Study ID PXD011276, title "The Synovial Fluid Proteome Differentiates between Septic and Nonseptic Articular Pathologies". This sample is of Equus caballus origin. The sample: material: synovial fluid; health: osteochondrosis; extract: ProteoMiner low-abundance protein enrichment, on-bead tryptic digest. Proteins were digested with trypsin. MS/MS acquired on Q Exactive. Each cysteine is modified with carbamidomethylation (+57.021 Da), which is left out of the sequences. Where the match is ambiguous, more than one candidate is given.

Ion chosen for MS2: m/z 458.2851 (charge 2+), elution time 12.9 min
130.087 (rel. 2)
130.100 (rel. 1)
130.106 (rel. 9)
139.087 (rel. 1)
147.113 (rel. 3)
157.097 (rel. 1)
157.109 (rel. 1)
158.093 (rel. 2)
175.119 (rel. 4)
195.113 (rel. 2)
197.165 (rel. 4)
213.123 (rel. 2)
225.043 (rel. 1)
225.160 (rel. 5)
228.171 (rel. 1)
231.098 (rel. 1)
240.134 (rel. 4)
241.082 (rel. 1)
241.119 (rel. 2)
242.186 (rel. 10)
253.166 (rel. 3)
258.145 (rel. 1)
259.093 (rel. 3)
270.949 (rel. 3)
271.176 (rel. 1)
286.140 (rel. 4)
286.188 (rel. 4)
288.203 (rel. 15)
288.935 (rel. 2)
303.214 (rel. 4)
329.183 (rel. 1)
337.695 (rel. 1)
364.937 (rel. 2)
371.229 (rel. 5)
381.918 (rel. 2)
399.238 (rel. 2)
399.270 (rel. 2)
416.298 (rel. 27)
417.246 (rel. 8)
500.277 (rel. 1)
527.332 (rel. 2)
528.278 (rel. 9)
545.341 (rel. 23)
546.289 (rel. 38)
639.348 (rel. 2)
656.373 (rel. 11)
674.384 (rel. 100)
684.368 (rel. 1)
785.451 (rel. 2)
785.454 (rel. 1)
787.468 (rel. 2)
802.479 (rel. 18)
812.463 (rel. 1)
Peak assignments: [(674.384, "y5"), (545.341, "y4"), (802.479, "y6"), (288.203, "y2"), (656.373, "y5-H2O"), (242.186, "b2"), (417.246, "y3"), (225.160, "b2-NH3"), (371.229, "b3"), (240.134, "int(KE-H2O)"), (175.119, "y1"), (785.451, "y6-NH3"), (527.332, "y4-H2O"), (399.238, "y3-H2O"), (158.093, "y1-NH3"), (258.145, "int(KE)"), (271.176, "y2-NH3"), (157.109, "y1-H2O"), (337.695, "y5(2+)"), (329.183, "y5-NH3(2+)")]
Peptide candidates: {"LKEKEIR": "moderate, 80%", "LKEEIRK": "very low, 5%", "KLEEKIR": "very low, 5%"}
More than one peptide fits the precursor and some of the fragments.